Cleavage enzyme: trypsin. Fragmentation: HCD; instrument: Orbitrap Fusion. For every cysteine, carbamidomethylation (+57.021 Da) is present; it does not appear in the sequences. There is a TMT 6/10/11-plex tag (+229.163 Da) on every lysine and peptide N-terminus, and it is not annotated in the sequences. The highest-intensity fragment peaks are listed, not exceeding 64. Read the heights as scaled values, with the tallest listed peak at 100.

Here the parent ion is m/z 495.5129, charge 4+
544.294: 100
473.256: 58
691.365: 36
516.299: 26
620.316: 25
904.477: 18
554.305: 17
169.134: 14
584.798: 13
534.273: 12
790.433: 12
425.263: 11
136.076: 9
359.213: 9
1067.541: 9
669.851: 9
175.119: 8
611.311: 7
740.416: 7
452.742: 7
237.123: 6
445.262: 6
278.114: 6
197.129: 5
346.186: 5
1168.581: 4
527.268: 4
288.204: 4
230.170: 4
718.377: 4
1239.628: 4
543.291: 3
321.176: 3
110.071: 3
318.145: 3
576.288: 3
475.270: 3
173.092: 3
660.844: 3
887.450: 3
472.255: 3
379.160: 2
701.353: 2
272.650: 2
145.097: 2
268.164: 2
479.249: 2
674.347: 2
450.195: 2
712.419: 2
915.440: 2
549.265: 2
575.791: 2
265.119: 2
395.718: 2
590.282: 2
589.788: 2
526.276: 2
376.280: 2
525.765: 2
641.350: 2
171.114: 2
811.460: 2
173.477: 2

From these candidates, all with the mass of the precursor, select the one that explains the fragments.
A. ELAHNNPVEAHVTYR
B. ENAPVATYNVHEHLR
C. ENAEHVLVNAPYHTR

Candidate B. Count the b and y ions that match: 2 for A, 25 for B and 7 for C.

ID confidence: near certain
Peak labels: 544.294 b(3), 473.256 b(2), 691.365 y(5), 516.299 a(3), 620.316 y(10)++, 904.477 y(7), 554.305 y(4), 169.134 int(PV-CO), 584.798 y(9)++, 534.273 y(8)++, 790.433 y(6), 425.263 y(3), 136.076 immonium Y, 359.213 b(1), 1067.541 y(8), 669.851 y(11)++, 175.119 y(1), 611.311 y(10)-H2O++, 740.416 b(5), 452.742 y(7)++, 237.123 int(TY-CO), 445.262 a(2), 278.114 int(YN), 197.129 int(PV), 346.186 y(5)++, 1168.581 y(9), 527.268 b(3)-NH3, 288.204 y(2), 230.170 cleaved tag, 718.377 y(12)++, 1239.628 y(10), 110.071 immonium H, 576.288 y(9)-NH3++, 173.092 int(AT), 660.844 y(11)-H2O++, 887.450 y(7)-NH3, 379.160 int(TYN), 145.097 int(AT-CO), 268.164 int(APV), 479.249 y(12)+++, 712.419 a(5), 575.791 y(9)-H2O++, 265.119 int(TY), 395.718 y(6)++, 525.765 y(8)-NH3++, 641.350 b(4), 171.114 int(VA), 811.460 b(6)